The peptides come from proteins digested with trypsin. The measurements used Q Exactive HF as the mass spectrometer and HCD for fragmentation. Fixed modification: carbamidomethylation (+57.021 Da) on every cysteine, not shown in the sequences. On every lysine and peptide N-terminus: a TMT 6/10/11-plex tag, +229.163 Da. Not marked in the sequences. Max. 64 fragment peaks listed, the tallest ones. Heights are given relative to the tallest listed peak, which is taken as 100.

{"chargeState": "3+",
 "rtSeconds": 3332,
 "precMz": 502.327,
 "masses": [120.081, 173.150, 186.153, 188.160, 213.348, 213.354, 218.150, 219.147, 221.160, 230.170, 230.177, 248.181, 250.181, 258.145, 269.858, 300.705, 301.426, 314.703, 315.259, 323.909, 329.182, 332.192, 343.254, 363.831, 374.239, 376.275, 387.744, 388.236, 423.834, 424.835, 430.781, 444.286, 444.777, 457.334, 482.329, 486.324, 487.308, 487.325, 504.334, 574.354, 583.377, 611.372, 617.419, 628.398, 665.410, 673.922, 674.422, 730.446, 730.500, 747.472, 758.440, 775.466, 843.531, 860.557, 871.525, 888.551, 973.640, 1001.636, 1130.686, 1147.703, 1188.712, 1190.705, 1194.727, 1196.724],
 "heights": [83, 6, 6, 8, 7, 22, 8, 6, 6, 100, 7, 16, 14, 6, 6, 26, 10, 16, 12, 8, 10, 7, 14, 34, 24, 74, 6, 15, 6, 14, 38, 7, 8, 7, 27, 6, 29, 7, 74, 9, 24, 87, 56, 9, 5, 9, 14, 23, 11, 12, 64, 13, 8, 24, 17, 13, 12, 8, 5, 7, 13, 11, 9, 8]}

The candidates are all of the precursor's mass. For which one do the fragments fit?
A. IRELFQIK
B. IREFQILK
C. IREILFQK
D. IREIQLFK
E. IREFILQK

IREFILQK, candidate E.

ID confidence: 99%
Peak identities: 230.170 tag ion, 611.372 b(3)-NH3, 120.081 F immonium, 376.275 y(1), 504.334 y(2), 758.440 b(4)-NH3, 617.419 y(3), 487.308 y(2)-NH3, 482.329 b(2)-NH3, 860.557 a(5), 871.525 b(5)-NH3, 314.703 b(3)^2, 388.236 b(4)^2, 343.254 b(1), 250.181 b(2)^2, 775.466 b(4), 888.551 b(5), 315.259 a(1), 973.640 a(6), 747.472 a(4), 730.500 y(4), 628.398 b(3), 444.777 b(5)^2, 1001.636 b(6), 486.324 y(2)-H2O